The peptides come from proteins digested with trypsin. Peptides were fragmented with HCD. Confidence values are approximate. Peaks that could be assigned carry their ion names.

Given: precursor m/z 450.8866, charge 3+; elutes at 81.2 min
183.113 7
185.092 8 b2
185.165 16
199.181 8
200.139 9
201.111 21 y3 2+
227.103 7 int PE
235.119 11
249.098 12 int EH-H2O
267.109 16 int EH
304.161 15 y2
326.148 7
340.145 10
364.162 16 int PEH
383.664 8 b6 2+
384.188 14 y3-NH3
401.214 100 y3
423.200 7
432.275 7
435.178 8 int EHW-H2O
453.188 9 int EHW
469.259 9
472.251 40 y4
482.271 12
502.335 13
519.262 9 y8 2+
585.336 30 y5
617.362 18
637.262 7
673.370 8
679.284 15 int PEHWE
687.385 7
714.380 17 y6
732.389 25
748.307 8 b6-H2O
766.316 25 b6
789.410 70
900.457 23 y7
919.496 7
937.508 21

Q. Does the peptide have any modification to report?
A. Negative.

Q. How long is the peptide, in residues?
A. A total of 11 residues.

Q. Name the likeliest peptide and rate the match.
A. SPEHWELAPER
Confidence in the match: very high, 99%
Other contenders: none found
Looks chimeric with: LGDDLTIR, charge 2, m/z 451.75; its peaks: y4 502.34, y5 617.36, y6 732.39, y7 789.41